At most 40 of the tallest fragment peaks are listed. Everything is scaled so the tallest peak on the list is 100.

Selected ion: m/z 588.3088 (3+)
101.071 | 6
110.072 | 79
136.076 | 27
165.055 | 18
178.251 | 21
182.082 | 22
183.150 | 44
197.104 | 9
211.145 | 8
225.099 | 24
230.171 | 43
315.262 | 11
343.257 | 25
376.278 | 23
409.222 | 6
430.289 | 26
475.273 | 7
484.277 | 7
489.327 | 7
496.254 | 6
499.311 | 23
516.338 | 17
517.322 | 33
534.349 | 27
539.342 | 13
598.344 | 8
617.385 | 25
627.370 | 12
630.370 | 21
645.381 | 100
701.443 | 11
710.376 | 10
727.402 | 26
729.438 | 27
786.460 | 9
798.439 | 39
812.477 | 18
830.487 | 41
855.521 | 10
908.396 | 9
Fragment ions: 182.08 [y1] | 908.40 [y8] | 343.26 [b1] | 430.29 [b2] | 517.32 [b3] | 645.38 [b4] | 855.52 [b6] | 499.31 [b3-H2O] | 627.37 [b4-H2O] | 315.26 [a1] | 489.33 [a3] | 617.39 [a4] | 183.15 [int PI-CO] | 197.10 [int SH-CO] | 211.15 [int PI] | 225.10 [int SH] | 409.22 [int LASH] | 101.07 [imm. Q] | 110.07 [imm. H] | 136.08 [imm. Y] | 230.17 [tag ion]
Hits:
  [+229.1629]-LSSQPILASHSC[+57.0215]AY 0.90
PTMs: a TMT 6/10/11-plex tag on the N-terminus and carbamidomethylation on C12
Theoretical neutral mass: 1761.8923 Da
Error: +7.0 ppm
Explained intensity: 61%
Bond coverage: 6 of 13
Taxon: Desulfitobacterium hafniense
Observed mass: 1761.905 Da
Residues whose order the peaks leave open: P5-I6, L7-A13

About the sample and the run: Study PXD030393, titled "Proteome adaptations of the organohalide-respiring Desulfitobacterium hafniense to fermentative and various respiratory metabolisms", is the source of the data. Organism(s): Desulfitobacterium hafniense DCB-2. The peptides come from proteins digested with trypsin. The mass spectrometer used was Orbitrap Fusion Lumos, with HCD as the fragmentation method.